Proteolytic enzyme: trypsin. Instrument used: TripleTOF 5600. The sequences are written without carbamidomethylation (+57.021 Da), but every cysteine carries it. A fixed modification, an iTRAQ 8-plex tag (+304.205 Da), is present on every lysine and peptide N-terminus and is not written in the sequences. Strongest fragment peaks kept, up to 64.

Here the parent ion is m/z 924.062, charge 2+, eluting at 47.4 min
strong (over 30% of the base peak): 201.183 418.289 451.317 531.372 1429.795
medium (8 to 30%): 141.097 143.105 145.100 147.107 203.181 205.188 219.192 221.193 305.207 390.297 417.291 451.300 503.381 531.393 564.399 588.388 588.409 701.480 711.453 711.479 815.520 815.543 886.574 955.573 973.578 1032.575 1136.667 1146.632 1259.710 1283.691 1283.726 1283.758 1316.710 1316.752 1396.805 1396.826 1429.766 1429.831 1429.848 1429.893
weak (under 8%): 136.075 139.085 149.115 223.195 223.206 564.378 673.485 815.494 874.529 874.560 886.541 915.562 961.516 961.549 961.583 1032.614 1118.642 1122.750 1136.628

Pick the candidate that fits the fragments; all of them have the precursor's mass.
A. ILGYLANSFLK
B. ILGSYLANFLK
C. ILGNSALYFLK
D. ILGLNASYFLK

ILGLNASYFLK, listed as D.

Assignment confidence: 0.99
Peak assignments:
ion	m/z
immonium Y	136.075
a1+	390.297
b1+	418.289
y1+	451.317
a2+	503.381
b2+	531.372
y2+	564.399
b3+	588.409
a4+	673.485
b4+	701.480
y3+	711.479
b5+	815.520
y4+	874.529
b6+	886.574
precursor-NH3++	915.562
b7-H2O+	955.573
y5+	961.583
y6+	1032.614
b8-H2O+	1118.642
b8+	1136.667
y7+	1146.632
y8+	1259.710
b9+	1283.726
y9+	1316.752
b10+	1396.805
y10+	1429.831